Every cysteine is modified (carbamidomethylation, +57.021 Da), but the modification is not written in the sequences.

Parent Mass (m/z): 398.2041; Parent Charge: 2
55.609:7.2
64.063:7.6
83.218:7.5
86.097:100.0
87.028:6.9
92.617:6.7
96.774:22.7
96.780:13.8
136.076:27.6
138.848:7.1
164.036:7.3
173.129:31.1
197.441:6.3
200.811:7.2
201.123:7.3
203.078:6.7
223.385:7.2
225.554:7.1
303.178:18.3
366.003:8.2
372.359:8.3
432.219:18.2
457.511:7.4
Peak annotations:
303.178 y3+ +AGR
432.219 y4+ +E
201.123 b2+ +LS
173.129 a2+
86.097 imm(L/I)
136.076 imm(Y)
Match: LSYEAGR 0.95
Formula: C34H54N10O12
Monoisotopic mass: 794.3923 Da
Precursor mass error: +1.7 ppm
Intensity explained: 58%
Backbone bonds with an ion: 3 of 6
Source protein: Thiazole synthase (thiG, O31618)
Location: 232-238
Neutral mass: 794.394 Da
Residues the ladder does not order: L1-S2, A5-R7

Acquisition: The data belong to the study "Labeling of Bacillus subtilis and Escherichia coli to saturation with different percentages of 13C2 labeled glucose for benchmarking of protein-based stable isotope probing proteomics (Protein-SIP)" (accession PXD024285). Species listed for the study: Escherichia coli and Bacillus subtilis subsp. subtilis 6051-HGW. Sample conditions: strain: ATCC 6051; material: cells; medium: Bacillus minimal medium with glucose; treatment: glucose-2-13C labeling; dose: 0% 13C2 glucose (natural abundance). Enzyme used for proteolysis: trypsin. Setup: Q Exactive Plus, HCD.